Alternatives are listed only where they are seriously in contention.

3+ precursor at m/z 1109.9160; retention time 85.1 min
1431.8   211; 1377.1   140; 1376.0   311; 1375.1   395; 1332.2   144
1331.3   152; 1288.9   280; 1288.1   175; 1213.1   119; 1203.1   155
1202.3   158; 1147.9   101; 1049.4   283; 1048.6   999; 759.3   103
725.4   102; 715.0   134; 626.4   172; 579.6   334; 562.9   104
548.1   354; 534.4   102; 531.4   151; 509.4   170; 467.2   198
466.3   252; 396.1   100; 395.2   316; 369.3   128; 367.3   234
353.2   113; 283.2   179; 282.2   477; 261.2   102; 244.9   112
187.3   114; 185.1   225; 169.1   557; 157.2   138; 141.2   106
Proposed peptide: IAPALISSGISVVEQ[+0.9840]EKLDNLMLELDGTENK
Assignment confidence: less likely
Lower-ranked matches: IAPALISSGISVVEQEKLDN[+0.9840]LMLELDGTENK [less likely]; IAPALISSGISVVEQEKLDNLMLELDGTENK as its M+1 isotope [less likely]
Fragment ions under the best match: 157.2 [a2]; 185.1 [b2]; 261.2 [y2]; 282.2 [b3]; 353.2 [b4]; 466.3 [b5]; 548.1 [y5]; 579.6 [b6]; 759.3 [y7-NH3]; 1048.6 [y29^3]; 1203.1 [y21^2]; 1288.1 [y23^2]; 1375.1 [y25^2]; 1431.8 [y26^2]

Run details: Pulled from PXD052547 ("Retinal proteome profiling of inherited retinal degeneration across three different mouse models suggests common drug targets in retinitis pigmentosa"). Taxon: Mus musculus. Enzyme: trypsin. Fragmentation was carried out by HCD, with Orbitrap Fusion Lumos as the instrument. Fragments were measured at unit resolution, so match them within 0.5 m/z.